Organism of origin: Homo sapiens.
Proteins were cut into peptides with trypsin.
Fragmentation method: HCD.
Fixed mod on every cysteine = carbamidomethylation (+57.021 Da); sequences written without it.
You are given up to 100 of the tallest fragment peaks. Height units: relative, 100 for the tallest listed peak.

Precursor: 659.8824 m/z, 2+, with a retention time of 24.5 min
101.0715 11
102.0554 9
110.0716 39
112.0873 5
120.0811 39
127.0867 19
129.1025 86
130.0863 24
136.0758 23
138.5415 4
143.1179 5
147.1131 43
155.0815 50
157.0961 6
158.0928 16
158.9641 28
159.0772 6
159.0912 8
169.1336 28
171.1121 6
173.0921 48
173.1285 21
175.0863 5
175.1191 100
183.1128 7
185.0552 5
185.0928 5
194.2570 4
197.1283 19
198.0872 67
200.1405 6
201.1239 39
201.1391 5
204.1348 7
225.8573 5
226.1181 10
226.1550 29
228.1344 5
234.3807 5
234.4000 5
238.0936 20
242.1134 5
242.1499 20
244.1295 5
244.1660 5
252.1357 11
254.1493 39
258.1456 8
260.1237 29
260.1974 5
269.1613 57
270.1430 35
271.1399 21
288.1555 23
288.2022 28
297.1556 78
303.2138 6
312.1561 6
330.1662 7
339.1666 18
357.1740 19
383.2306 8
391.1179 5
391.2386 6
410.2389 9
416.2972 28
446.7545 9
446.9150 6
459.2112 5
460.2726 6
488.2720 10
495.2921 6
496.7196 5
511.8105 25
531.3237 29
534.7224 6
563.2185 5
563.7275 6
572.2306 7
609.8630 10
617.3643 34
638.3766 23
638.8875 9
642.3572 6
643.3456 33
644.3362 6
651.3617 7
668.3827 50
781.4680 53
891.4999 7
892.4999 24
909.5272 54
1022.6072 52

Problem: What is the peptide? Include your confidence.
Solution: [+43.0058]-GPVLQLHDLKR
How sure: 0.99

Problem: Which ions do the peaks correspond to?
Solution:
Q immonium: 101.0715
H immonium: 110.0716
R-NH3 immonium: 112.0873
y1-NH3: 158.0928
y1: 175.1191
b2: 198.0872
a3: 269.1613
b3: 297.1556
y2: 303.2138
y6^2: 391.2386
b4: 410.2389
y3: 416.2972
y7-NH3^2: 446.7545
y8^2: 511.8105
y4: 531.3237
y10^2: 609.8630
y5: 668.3827
y6: 781.4680
y7-NH3: 892.4999
y7: 909.5272
y8: 1022.6072

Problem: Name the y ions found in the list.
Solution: y1, y2, y3, y4, y5, y6, y7, y8 and y10.

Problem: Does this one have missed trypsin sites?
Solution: 1, namely after K10.